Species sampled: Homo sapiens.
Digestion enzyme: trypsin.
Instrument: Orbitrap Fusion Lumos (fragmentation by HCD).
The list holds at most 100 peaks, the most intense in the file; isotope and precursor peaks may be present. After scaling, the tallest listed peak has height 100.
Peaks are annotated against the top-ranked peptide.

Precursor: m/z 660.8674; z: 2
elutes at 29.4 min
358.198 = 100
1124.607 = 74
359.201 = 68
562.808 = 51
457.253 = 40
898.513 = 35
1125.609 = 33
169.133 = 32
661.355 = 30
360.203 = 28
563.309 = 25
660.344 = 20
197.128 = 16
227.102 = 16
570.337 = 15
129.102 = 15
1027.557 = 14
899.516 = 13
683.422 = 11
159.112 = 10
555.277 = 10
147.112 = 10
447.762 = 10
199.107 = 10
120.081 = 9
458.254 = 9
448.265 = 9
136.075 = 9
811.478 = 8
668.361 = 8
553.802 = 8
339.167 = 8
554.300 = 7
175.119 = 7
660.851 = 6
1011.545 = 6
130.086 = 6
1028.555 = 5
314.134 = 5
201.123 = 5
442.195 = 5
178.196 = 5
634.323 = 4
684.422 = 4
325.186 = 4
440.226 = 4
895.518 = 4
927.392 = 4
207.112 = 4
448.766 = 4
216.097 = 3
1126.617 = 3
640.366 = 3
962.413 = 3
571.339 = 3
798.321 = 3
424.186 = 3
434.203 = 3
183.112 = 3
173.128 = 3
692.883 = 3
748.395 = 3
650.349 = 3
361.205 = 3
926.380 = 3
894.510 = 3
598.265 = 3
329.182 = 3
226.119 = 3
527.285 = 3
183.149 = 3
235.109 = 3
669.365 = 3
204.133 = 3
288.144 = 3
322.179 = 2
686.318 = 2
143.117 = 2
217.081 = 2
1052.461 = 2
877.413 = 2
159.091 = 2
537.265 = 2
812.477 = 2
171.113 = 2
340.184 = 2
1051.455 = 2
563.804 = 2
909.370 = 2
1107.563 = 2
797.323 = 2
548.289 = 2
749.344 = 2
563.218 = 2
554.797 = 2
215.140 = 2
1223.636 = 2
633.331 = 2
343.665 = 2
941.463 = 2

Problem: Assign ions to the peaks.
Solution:
y1 +R 175.12
y4 +PGQ 457.25
y5 +L 570.34
y6 +L 683.42
y7 +Q 811.48
y8 +S 898.51
y9 +E 1027.56
y10 +P 1124.61
y10++ 562.81
b2 +PV 197.13
y4-NH3 440.23
y10-H2O++ 553.80
a2 169.13
internal PE-CO 199.11
internal SQ 216.10
internal ES 217.08
internal PE 227.10
internal PES 314.13
internal SQL 329.18
internal PESQ 442.20
internal PESQL 555.28
internal PESQLL 668.36
y4 13C 458.25
y10-H2O++ 13C 554.30
y10-H2O++ 13C2 554.80
y10++ 13C 563.31
y5 13C 571.34
internal PESQLL 13C 669.37
y6 13C 684.42
y7 13C 812.48
y8 13C 899.52
y9 13C 1028.56
y10 13C 1125.61
y10 13C2 1126.62

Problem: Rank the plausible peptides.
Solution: PVPESQLLPGQR
ID confidence: high, 99%

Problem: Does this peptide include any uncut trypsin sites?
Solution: No, none.

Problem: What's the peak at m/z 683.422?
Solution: The peak at m/z 683.422 is y6: the last 6 residues (LLPGQR), charge 1+.

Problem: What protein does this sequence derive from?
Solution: Tyrosine-protein kinase Lyn (LYN, P07948), residues 44 to 55.